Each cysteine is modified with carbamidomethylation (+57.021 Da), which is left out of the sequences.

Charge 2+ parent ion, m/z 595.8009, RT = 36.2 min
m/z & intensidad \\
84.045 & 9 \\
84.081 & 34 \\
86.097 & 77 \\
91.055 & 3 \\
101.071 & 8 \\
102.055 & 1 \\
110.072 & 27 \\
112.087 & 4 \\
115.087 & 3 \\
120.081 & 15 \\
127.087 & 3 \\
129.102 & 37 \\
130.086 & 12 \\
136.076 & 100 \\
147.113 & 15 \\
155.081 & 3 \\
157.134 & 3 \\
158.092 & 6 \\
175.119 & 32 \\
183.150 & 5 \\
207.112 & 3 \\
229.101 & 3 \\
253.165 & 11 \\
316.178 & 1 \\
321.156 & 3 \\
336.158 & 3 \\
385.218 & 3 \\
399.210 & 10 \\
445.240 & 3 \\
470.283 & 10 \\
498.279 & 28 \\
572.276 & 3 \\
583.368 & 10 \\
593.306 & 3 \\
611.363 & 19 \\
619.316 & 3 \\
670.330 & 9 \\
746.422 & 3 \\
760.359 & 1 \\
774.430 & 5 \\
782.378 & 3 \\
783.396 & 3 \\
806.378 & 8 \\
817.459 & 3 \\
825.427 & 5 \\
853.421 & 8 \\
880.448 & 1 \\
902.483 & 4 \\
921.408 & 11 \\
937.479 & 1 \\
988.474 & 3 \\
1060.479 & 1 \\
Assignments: 86.097 (immonium L/I), 112.087 (immonium R-NH3), 136.076 (immonium Y), 158.092 (y1-NH3), 175.119 (y1), 253.165 (b2-NH3), 321.156 (y2-NH3), 385.218 (b3), 572.276 (y4), 619.316 (b5), 782.378 (b6), 806.378 (y6), 825.427 (a7), 853.421 (b7), 921.408 (y7), 1060.479 (y8-NH3)
Candidate sequences:
* IRDYAYAYR, probability 99%
Modifications: none
Share of listed intensity explained: 48%
Precursor neutral mass: 1189.587 Da
Residues whose order the peaks leave open: I1-R2, Y4-A5
Likely co-fragmented peptide: RGGQVIYAGPLGQNSHK/3 at m/z 594.65, with 147.113 (y1), 399.210 (b4), 498.279 (b5), 611.363 (b6), 902.483 (b9), 937.479 (y9)

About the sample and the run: The biological material was derived from Arabidopsis thaliana. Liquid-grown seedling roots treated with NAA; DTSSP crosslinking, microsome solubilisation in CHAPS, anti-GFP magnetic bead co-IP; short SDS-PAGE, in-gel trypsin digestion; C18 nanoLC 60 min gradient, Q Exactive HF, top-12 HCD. Sample conditions: strain: Col-0; material: roots; treatment: naphthyl acetic acid; dose: 5 µM; time: 3 days after treatment (17 days growth); medium: 0.3x Murashige and Skoog, 1% sucrose, liquid; extract: anti-GFP co-immunoprecipitation of crosslinked microsomes. enzyme=trypsin.